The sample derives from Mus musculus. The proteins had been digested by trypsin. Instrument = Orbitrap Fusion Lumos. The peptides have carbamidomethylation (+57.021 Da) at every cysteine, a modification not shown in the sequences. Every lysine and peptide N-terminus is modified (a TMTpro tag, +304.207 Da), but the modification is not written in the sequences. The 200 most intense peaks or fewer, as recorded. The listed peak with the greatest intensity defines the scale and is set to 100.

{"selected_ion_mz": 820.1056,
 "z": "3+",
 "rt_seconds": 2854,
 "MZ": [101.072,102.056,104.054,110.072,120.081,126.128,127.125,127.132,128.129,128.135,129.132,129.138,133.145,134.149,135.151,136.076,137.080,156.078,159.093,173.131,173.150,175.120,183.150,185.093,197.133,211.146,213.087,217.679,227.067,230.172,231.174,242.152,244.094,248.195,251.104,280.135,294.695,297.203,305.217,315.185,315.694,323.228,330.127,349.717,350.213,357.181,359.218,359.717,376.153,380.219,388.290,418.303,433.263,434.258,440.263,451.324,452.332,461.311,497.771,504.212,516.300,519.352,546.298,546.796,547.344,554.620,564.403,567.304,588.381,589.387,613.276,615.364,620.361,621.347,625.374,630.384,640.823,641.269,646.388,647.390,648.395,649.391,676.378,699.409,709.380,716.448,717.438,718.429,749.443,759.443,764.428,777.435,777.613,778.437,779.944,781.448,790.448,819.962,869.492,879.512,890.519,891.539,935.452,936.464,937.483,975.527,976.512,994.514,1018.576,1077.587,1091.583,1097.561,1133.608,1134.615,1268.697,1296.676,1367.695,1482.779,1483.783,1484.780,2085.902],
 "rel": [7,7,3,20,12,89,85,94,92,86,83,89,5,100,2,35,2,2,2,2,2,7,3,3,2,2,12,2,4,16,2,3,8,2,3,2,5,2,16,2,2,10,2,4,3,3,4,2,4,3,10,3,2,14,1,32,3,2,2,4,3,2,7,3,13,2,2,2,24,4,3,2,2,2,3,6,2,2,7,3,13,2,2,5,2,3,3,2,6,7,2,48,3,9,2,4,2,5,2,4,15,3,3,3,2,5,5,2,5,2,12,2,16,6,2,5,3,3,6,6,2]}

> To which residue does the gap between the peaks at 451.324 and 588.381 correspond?
Spacing 137.057 -> histidine (H), residue mass 137.059.

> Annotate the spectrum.
451.324 -> y1 +K, 588.381 -> y2 +H, 294.695 -> y2(2+), 716.448 -> y3 +Q, 879.512 -> y4 +Y, 440.263 -> y4(2+), 497.771 -> y5(2+) +D, 1091.583 -> y6 +P, 546.298 -> y6(2+), 434.258 -> b1 +E, 547.344 -> b2 +L, 648.395 -> b3 +T, 777.435 -> b4 +E, 890.519 -> b5 +L, 1018.576 -> b6 +Q, 1133.608 -> b7 +D, 1296.676 -> b8 +Y, 1367.695 -> b9 +A, 699.409 -> y3-NH3, 350.213 -> y3-NH3(2+), 976.512 -> y5-H2O, 630.384 -> b3-H2O, 519.352 -> a2, 749.443 -> a4, 185.093 -> int. PD-CO, 213.087 -> int. PD, 242.152 -> int. LQ, 244.094 -> int. QD, 357.181 -> int. LQD, 376.153 -> int. PDY, 504.212 -> int. PDYQ, 641.269 -> int. PDYQH, 101.072 -> imm Q, 102.056 -> imm E, 110.072 -> imm H, 136.076 -> imm Y, 305.217 -> tag ion, 126.128 -> reporter, 127.125 -> reporter, 127.132 -> reporter, 128.129 -> reporter, 128.135 -> reporter, 129.132 -> reporter, 129.138 -> reporter, 133.145 -> reporter, 134.149 -> reporter, 135.151 -> reporter, 137.080 -> imm Y+i, 452.332 -> y1+i, 546.796 -> y6(2+)+i, 589.387 -> y2+i, 778.437 -> b4+i, 1134.615 -> b7+i

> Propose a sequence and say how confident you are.
ELTELQDYAPDYQHK
Assignment confidence: probable

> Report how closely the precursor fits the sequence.
The m/z should be 820.0964 in theory, so the error is +11.2 ppm.

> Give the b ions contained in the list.
b1, b2, b3, b4, b5, b6, b7, b8 and b9.